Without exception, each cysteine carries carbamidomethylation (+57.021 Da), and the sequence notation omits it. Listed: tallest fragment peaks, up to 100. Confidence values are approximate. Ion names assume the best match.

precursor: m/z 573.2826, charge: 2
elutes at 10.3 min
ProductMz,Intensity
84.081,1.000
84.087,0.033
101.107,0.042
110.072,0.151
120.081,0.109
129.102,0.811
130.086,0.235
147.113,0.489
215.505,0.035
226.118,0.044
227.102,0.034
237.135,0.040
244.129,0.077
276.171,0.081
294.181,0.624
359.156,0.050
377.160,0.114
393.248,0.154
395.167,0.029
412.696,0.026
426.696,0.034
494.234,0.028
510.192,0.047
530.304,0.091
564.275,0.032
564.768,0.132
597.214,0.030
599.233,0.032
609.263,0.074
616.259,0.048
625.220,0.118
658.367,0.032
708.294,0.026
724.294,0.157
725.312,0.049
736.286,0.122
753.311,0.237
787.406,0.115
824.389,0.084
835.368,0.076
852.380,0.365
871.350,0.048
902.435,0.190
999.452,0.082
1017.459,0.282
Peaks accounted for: 147.113 = y1, 294.181 = y2, 393.248 = y3, 530.304 = y4, 658.367 = y5, 787.406 = y6, 902.435 = y7, 1017.459 = y8, 244.129 = b2, 359.156 = b3, 616.259 = b5, 753.311 = b6, 377.160 = b6(2+), 852.380 = b7, 426.696 = b7(2+), 999.452 = b8, 129.102 = y1-18, 130.086 = y1-17, 276.171 = y2-18, 226.118 = b2-18, 227.102 = b2-17, 599.233 = b5-17, 736.286 = b6-17, 835.368 = b7-17, 101.107 = a1, 824.389 = a7, 564.275 = parent-18(2+), 564.768 = parent-17(2+), 237.135 = internal HV, 395.167 = internal EQH, 494.234 = internal EQHV, 510.192 = internal N[Deamidated]EQH, 84.081 = imm K-17, 110.072 = imm H, 120.081 = imm F
Best match: KDN[Deamidated]EQHVFK
Confidence: 99%
Other possibilities: n/a
Mods: deamidation on N3
Formula: C50H76N14O17
Calculated monoisotopic mass: 1144.5513 Da
Mass error: -0.6 ppm
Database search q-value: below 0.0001
Protein match: Complement factor B (CFB, P00751)
Neutral mass: 1144.551 Da
Residues whose order the peaks leave open: none

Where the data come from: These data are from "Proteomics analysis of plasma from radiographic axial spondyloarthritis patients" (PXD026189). The sample originates from Homo sapiens. Sample conditions: material: depleted plasma; treatment: adalimumab; clinical group: axial spondyloarthritis, non-responder. Proteins were proteolysed with trypsin. Analysis was carried out on Q Exactive HF.